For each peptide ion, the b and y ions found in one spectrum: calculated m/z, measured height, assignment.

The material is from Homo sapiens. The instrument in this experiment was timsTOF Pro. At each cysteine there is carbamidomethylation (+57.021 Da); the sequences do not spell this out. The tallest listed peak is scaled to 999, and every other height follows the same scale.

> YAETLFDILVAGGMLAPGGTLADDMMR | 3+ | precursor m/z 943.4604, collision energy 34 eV
578.2820:223 <b5>
582.2628:683 <y11²⁺>
617.7814:999 <y12²⁺>
725.3505:460 <b6>
851.3750:408 <y7>
881.9178:559 <y18²⁺>
1163.5183:217 <y11>
1234.5554:579 <y12>
1236.6511:375 <b11>

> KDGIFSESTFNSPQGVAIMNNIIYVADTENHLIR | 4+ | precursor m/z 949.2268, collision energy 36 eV
561.3031:583 <b5>
657.3041:932 <b12²⁺>
883.4232:549 <b17²⁺>
958.4883:999 <y16²⁺>
965.4575:391 <b9>
1050.5490:949 <y18²⁺>
1068.5432:633 <y9>
1128.5939:782 <y20²⁺>
1167.6117:508 <y10>
1241.1495:858 <y22²⁺>

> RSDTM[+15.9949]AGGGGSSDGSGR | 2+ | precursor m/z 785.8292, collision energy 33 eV
665.2849:999 <y7>
722.3064:619 <y8>
779.3278:799 <y9>
836.3493:629 <y10>
906.3734:929 <b10>

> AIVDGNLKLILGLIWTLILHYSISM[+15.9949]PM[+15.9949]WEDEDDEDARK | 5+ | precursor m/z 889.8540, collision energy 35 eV
284.1969:999 <b3>
374.2510:461 <y3>
399.2238:143 <b4>
462.7793:779 <b9²⁺>
489.2122:445 <y8²⁺>
489.2780:373 <y4>
519.3213:209 <b10²⁺>
570.2882:417 <b6>
575.8633:445 <b11²⁺>
604.3741:944 <b12²⁺>
611.2469:340 <y10²⁺>
618.3206:176 <y5>
660.9161:313 <b13²⁺>
683.3723:318 <b7>
704.2866:752 <y11²⁺>
717.4581:549 <b14²⁺>
733.3475:599 <y6>
810.4978:439 <b15²⁺>
811.4672:258 <b8>
826.3307:790 <y13²⁺>
848.3745:439 <y7>
924.5513:192 <b9>
943.3644:489 <y15²⁺>
1037.6354:560 <b10>
1092.4440:285 <y9>
1099.1772:708 <b20²⁺>
1124.9541:543 <y18²⁺>
1193.4835:49 <y19²⁺>
1207.7408:280 <b12>
1221.4866:258 <y10>
1320.8250:148 <b13>